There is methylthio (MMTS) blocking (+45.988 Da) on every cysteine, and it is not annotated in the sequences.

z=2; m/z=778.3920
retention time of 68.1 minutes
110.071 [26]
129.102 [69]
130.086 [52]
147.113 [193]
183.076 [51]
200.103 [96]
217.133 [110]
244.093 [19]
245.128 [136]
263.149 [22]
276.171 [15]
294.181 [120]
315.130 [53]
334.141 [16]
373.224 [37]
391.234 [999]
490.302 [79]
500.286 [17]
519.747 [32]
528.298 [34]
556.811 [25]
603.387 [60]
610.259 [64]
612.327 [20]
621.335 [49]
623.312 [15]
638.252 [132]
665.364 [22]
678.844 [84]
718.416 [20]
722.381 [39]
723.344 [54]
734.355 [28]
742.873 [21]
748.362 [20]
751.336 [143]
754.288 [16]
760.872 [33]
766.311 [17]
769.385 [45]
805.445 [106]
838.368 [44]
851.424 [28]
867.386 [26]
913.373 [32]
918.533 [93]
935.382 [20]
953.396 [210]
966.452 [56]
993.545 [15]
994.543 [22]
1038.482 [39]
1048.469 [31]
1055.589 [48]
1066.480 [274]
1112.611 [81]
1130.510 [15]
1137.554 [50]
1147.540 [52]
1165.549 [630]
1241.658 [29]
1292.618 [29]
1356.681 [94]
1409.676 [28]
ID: AQDEGHLSDIVPFK
P(correct): 99%
PTMs: none; Share of listed intensity explained: 91%; Cleavages seen: 13 of 13; Residues the ladder does not order: none
Annotated peaks:
- 110.07: immonium H
- 129.10: y1-H2O
- 130.09: y1-NH3
- 147.11: y1
- 183.08: b2-NH3
- 200.10: b2
- 217.13: PF-CO internal
- 244.09: QD internal
- 245.13: PF internal
- 276.17: y2-H2O
- 294.18: y2
- 315.13: b3
- 373.22: y3-H2O
- 391.23: y3
- 490.30: y4
- 528.30: y9++
- 556.81: y10++
- 603.39: y5
- 610.26: a6
- 612.33: y11-H2O++
- 621.34: y11++
- 638.25: b6
- 678.84: y12++
- 718.42: y6
- 723.34: a7
- 734.36: y13-NH3++
- 742.87: y13++
- 751.34: b7
- 769.39: parent-H2O++
- 805.45: y7
- 838.37: b8
- 918.53: y8
- 935.38: b9-H2O
- 953.40: b9
- 1038.48: a10
- 1048.47: b10-H2O
- 1055.59: y9
- 1066.48: b10
- 1112.61: y10
- 1137.55: a11
- 1147.54: b11-H2O
- 1165.55: b11
- 1241.66: y11
- 1356.68: y12
- 1409.68: b13

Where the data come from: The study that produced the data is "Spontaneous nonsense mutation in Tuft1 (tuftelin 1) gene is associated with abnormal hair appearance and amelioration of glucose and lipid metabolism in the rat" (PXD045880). The sample was taken from Rattus norvegicus. Recorded for this sample: strain: BXH6 recombinant inbred; material: liver; genotype: Tuft1 nonsense mutant. The proteins were cleaved with trypsin. For these measurements the instrument was Orbitrap Exploris 480 and fragmentation was done by HCD.